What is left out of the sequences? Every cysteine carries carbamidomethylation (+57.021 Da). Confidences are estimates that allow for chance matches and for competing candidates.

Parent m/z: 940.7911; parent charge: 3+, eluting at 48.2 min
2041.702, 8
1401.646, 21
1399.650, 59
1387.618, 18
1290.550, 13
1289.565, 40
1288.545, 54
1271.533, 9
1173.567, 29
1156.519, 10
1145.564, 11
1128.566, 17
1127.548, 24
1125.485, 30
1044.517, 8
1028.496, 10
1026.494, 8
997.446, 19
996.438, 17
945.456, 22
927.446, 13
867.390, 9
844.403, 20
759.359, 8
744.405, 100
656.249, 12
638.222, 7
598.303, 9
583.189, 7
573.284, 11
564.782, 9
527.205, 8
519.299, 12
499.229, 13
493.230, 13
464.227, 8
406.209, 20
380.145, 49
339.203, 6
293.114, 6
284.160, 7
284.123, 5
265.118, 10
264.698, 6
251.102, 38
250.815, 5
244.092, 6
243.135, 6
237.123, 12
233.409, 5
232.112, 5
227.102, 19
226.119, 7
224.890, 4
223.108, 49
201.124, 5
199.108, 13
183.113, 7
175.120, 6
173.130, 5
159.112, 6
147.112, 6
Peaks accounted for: 147.11 [y1] | 406.21 [y3] | 519.30 [y4] | 744.41 [y7] | 1399.65 [y13] | 844.40 [b8] | 945.46 [b9] | 1044.52 [b10] | 1145.56 [b11] | 573.28 [b11++] | 1156.52 [y11-NH3] | 927.45 [b9-H2O] | 464.23 [b9-H2O++] | 1127.55 [b11-H2O] | 159.11 [a2] | 226.12 [internal PGA] | 284.12 [internal PEG] | 339.20 [internal PGAL] | 499.23 [internal PGALC] | 527.21 [internal PEGNE] | 598.30 [internal PGALCV] | 656.25 [internal PEGNEE]
Call: VSVKDGEETVTYIPEGNEEPGALCVK (prob. 90%)
Modified residues: only the fixed ones; Intensity explained: 39%; Backbone bonds with an ion: 9 of 25; Protein match: Branched-chain-amino-acid aminotransferase TOXF (MMYC01_201714, A0A175WEH8); Position in protein: 631-656; Organism: Madurella mycetomatis; Observed mass: 2819.351 Da; Order not fixed by the main ion series: V1-E8, Y12-I13, P14-E19, P20-A22, C24-V25

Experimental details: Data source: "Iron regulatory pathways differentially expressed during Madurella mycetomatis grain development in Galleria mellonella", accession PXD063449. Organism of origin: Madurella mycetomatis. Experimental condition: strain: MM55; material: mycelia; treatment: iron limitation; time: 7 days; medium: iron-deplete yeast nitrogen base with glucose and glutamine, pH 6.5; extract: SDS lysate, FASP tryptic digest. The proteins underwent trypsin digestion. Fragmentation: HCD; instrument: Q Exactive.